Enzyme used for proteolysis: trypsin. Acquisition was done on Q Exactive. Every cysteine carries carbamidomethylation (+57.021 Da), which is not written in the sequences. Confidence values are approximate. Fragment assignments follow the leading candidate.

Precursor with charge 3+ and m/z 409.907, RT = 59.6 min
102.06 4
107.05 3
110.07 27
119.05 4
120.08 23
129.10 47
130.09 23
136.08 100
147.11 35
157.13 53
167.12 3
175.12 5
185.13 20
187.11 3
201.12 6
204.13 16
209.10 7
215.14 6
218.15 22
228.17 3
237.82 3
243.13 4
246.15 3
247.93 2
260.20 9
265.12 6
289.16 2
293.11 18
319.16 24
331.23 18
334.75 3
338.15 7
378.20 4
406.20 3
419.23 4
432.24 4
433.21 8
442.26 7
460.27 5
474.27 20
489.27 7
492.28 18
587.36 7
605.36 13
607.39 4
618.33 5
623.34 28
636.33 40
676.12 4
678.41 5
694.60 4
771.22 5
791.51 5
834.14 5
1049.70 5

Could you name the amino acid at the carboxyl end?
K, lysine.

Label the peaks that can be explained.
147.11 y(1) +K | 218.15 y(2) +A | 331.23 y(3) +L | 460.27 y(4) +E | 623.34 y(5) +Y | 228.17 b(2) +KV | 492.28 b(4) +YT | 605.36 b(5) +L | 129.10 y(1)-H2O | 130.09 y(1)-NH3 | 201.12 y(2)-NH3 | 442.26 y(4)-H2O | 474.27 b(4)-H2O | 587.36 b(5)-H2O | 157.13 internal LA-CO | 185.13 internal LA | 215.14 internal TL | 243.13 internal EL | 265.12 internal YT | 293.11 internal YE | 378.20 internal YTL | 406.20 internal LYE | 102.06 E immonium | 136.08 Y immonium

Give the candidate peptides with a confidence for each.
KVYTLYELAK (confidence 90%)

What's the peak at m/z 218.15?
The ion observed at m/z 218.15 is y(2). It represents the last 2 residues (AK), charge 1+.

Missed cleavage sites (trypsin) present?
Number missed: 1, directly after K1.